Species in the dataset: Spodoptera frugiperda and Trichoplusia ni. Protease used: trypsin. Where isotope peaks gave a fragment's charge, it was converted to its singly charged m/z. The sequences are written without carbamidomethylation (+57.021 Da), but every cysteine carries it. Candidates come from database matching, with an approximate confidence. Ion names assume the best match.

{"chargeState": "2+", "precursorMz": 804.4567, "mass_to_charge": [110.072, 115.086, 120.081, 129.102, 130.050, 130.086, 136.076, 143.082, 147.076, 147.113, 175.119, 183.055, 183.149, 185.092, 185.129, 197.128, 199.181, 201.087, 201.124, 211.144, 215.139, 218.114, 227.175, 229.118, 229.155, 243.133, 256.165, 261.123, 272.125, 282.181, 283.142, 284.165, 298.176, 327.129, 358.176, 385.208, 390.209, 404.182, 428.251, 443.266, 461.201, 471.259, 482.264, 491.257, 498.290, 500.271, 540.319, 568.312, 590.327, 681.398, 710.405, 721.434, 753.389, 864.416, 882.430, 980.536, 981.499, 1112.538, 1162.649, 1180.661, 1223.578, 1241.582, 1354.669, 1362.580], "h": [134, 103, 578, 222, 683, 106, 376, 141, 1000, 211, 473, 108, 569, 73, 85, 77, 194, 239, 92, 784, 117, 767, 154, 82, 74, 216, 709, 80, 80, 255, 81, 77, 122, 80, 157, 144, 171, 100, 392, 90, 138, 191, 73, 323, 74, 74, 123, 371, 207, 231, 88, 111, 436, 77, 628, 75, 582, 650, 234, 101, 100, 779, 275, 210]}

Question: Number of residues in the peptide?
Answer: It has 15 residues.

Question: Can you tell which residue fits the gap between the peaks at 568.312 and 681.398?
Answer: The distance between the peaks is 113.086, which fits the residue mass of leucine or isoleucine (L/I), 113.084.

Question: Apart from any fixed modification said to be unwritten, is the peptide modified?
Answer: No modifications to list.

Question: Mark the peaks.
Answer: 147.08 -> y(1), 218.11 -> y(2), 428.25 -> y(4), 211.14 -> b(2), 471.26 -> b(4), 568.31 -> b(5), 681.40 -> b(6), 980.54 -> b(9), 1180.66 -> b(11), 130.05 -> y(1)-17, 201.09 -> y(2)-17, 1162.65 -> b(11)-18, 183.15 -> a(2), 443.27 -> a(4), 540.32 -> a(5), 282.18 -> int PLA, 298.18 -> int LSP, 358.18 -> int PPY, 500.27 -> int PTTLS, 136.08 -> Y immonium

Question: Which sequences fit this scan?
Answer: LPPYPLPTTLSPLAQ [0.99]

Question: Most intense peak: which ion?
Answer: The identity of the m/z 147.076 peak is y(1): the last residue (Q), charge 1+.